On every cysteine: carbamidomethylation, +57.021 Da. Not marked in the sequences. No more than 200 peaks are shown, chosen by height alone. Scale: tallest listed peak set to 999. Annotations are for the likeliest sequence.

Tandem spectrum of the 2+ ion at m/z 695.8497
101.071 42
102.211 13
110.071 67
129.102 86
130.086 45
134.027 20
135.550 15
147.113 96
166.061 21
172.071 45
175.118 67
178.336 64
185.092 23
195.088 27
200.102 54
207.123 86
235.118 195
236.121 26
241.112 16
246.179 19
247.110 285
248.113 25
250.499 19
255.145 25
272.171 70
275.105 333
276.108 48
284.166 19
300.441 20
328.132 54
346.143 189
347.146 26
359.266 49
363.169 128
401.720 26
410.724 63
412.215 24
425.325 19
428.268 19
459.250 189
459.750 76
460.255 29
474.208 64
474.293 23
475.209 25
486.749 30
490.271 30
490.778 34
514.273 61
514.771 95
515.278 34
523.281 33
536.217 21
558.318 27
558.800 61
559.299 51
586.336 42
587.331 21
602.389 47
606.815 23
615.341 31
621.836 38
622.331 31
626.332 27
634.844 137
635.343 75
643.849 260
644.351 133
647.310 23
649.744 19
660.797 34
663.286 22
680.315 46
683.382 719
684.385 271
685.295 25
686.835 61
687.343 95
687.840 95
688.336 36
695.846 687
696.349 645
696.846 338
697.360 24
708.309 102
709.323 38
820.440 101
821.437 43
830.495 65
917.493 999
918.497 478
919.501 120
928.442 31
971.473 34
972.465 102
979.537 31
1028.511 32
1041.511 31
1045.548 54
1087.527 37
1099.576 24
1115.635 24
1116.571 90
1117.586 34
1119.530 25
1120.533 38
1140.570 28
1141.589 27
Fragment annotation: none
What it could be: no confident match

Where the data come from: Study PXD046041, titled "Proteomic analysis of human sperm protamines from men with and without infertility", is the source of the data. This sample is of Homo sapiens origin. The protease used was trypsin. These spectra were measured on Orbitrap Fusion Lumos.